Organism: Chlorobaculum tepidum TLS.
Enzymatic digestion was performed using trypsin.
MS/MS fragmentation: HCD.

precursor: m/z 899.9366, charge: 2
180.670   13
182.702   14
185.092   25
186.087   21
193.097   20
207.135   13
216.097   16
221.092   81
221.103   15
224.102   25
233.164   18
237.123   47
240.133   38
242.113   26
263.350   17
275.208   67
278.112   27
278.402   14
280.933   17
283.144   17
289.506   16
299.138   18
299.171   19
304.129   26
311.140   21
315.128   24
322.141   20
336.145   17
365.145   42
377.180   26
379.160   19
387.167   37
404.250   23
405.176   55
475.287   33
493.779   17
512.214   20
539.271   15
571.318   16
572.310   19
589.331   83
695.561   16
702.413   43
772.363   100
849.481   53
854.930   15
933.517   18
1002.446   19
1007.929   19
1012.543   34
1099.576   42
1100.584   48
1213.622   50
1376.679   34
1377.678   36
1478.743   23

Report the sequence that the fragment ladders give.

The neutral mass of the precursor (m/z 899.9366, 2+) is 1797.859 Da.

y ions: C-terminus first, starting mass water plus a proton (19.018):
y2 275.208: +256.190 = perhaps K + K
y3 404.250: +129.042 = E
y4 475.287: +71.037 = A
y5 589.331: +114.044 = N
y6 702.413: +113.082 = L/I
y7 849.481: +147.068 = F
y8 1012.543: +163.062 = Y
y9 1099.576: +87.033 = S
y10 1213.622: +114.046 = N
y11 1376.679: +163.057 = Y
Subtract the last y ion from the whole peptide (MH+): 422.19 = an open gap

b series (read from the N-terminus; start 1.007, a proton):
b2 221.092: +220.085 = maybe G + Y; order not shown
b3 322.141: +101.049 = T

Given the precursor mass, the b ion at 322.141 and the y ion at 1376.679 break bonds that are 101.05 apart: T

These steps get as far as (220.085 Da)TTYNSYFLNAE(256.190 Da), leaving the gaps open. I and L are not distinguished.

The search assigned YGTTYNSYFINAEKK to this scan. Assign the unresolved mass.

- YG: calculated 220.085, observed 220.085
- KK: calculated 256.190, observed 256.190
Its calculated mass is 1797.857 Da, and the precursor gives 1797.859.

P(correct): 99%
Assignments: 275.208 y2+, 404.250 y3+, 475.287 y4+, 589.331 y5+, 702.413 y6+, 849.481 y7+, 1012.543 y8+, 1099.576 y9+, 1213.622 y10+, 1376.679 y11+, 221.092 b2+, 322.141 b3+, 571.318 y5-H2O+, 304.129 b3-H2O+, 405.176 b4-H2O+, 193.097 a2+, 186.087 int. NA, 278.112 int. YN, 283.144 int. YF-CO, 299.171 int. INA, 311.140 int. YF, 315.128 int. NAE, 365.145 int. YNS, 379.160 int. TYN, 512.214 int. NSYF, 1100.584 y9+ isotope, 1377.678 y11+ isotope